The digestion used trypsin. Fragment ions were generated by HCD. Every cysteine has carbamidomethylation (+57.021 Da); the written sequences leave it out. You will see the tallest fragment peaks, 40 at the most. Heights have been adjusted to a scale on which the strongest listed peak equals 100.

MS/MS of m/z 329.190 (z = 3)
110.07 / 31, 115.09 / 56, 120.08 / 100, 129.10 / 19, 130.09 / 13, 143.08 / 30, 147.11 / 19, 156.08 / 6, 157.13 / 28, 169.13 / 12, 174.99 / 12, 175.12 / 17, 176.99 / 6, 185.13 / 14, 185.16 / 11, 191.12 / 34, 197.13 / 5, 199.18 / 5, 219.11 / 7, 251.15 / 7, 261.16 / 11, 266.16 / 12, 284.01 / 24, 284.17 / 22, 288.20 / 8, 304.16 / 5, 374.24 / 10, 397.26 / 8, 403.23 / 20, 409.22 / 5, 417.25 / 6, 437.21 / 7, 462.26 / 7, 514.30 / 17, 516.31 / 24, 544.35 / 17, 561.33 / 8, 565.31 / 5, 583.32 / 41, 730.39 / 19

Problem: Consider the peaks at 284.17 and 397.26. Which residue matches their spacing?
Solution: The spacing comes out at 113.09. That corresponds to leucine or isoleucine (L/I), residue mass 113.08.

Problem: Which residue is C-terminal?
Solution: The residue is lysine (K).

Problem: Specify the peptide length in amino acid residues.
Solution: 9 residues long.

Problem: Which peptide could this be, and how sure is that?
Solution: LAAFGQ[Deamidated]LHK, probability 90%

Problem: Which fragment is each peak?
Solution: 110.07 [imm H], 115.09 [internal AA-CO], 120.08 [imm F], 129.10 [y1-H2O], 130.09 [y1-NH3], 143.08 [internal AA], 147.11 [y1], 157.13 [a2], 185.13 [b2], 191.12 [internal AF-CO], 219.11 [internal AF], 251.15 [internal LH], 266.16 [y2-H2O], 284.17 [y2], 397.26 [y3], 403.23 [b4], 437.21 [internal GQ[Deamidated]LH], 583.32 [y5], 730.39 [y6]

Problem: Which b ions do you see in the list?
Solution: b2 and b4.

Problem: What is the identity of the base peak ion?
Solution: The identity of the m/z 120.08 peak is imm F: the immonium ion of phenylalanine.

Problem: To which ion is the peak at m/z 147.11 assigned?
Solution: m/z: 147.11 | Ion: y1 | Description: the last residue (K), charge 1+

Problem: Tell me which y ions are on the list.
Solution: y1, y2, y3, y5 and y6.